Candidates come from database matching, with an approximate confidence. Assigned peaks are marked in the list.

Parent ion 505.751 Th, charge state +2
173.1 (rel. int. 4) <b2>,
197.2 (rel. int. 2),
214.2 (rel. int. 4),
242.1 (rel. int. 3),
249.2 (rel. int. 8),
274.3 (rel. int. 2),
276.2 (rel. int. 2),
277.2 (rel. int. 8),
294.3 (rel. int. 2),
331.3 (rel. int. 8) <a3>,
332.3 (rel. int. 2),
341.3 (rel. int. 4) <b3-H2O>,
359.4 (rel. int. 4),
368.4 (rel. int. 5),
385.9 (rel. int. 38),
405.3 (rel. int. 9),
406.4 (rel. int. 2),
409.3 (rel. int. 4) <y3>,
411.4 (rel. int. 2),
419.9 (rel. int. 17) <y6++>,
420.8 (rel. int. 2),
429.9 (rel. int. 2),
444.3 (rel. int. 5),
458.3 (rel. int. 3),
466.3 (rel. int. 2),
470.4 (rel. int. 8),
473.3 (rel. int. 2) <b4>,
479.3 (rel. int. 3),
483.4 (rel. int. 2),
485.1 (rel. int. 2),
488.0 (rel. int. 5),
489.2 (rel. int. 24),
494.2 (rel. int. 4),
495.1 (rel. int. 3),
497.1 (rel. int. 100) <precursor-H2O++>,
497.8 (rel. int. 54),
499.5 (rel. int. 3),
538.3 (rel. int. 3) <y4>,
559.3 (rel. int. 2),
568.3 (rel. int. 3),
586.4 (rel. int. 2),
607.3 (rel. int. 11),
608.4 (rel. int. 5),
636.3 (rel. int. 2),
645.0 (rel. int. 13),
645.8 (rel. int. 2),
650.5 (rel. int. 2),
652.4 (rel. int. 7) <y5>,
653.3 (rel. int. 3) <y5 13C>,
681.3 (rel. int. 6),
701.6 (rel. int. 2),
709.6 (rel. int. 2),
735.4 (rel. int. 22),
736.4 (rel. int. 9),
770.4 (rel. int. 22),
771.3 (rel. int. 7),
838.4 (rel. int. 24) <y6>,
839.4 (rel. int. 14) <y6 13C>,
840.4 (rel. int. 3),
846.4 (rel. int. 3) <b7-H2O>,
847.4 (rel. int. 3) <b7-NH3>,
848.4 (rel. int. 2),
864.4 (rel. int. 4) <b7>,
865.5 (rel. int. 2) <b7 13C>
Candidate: ATWNEYVK
Confidence: 99%
Elemental formula: C47H67N11O14 | Calculated mass: 1009.4869 Da | Share of listed intensity explained: 38% | Bonds covered: 5 of 7 | Neutral mass: 1009.487 Da

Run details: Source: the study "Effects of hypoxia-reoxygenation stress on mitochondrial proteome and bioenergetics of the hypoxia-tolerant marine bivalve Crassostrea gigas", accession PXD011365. Origin (species): Magallana gigas. Conditions of this sample: material: gill mitochondria; extract: phosphoprotein-enriched mitochondrial proteins. Proteolytic enzyme: trypsin. Low-resolution MS/MS; allow 0.5 m/z on fragment masses.